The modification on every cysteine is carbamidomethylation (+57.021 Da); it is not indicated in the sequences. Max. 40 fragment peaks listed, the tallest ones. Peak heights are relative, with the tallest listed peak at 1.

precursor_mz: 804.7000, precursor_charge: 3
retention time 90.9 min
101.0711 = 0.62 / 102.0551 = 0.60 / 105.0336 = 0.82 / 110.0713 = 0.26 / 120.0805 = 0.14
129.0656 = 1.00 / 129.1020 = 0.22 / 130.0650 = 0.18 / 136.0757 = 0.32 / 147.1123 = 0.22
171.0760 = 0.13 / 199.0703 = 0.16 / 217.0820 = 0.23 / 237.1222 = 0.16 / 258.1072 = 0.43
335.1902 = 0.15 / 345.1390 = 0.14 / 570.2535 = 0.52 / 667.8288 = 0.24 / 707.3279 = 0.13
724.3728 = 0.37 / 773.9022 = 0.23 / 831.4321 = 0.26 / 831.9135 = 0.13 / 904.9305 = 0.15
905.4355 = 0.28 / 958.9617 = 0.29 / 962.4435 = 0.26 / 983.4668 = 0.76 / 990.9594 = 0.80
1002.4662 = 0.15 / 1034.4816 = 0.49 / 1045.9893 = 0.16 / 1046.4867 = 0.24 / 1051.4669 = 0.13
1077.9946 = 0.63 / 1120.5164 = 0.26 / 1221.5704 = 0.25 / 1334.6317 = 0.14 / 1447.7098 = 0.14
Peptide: GAESSGDM[Oxidation]DVLLTHPSFTSESTK (0.99)
Mods: oxidation on M8; Explained intensity: 77%; Protein match: DNA polymerase beta (POLB, P06746); Protein positions: 184-206; Species: Homo sapiens; Observed mass: 2411.078 Da; Residues whose order the peaks leave open: G1-A2, P15-E20, S21-T22
Fragment assignments: 147.11 = y1 | 335.19 = y3 | 983.47 = y9 | 1120.52 = y10 | 1221.57 = y11 | 667.83 = y12++ | 724.37 = y13++ | 773.90 = y14++ | 831.43 = y15++ | 904.93 = y16++ | 962.44 = y17++ | 990.96 = y18++ | 1034.48 = y19++ | 1077.99 = y20++ | 129.07 = b2 | 258.11 = b3 | 345.14 = b4 | 129.10 = y1-H2O | 958.96 = y18-CH4SO++ | 1045.99 = y20-CH4SO++ | 101.07 = a2 | 199.07 = internal-ES-H2O | 217.08 = internal-ES | 102.06 = Imm-E | 110.07 = Imm-H | 120.08 = Imm-F | 905.44 = y16++ 13C | 1046.49 = y20-CH4SO++ 13C

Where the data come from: This one is from Homo sapiens. Enzyme: trypsin. Tandem mass spectra were obtained by HCD.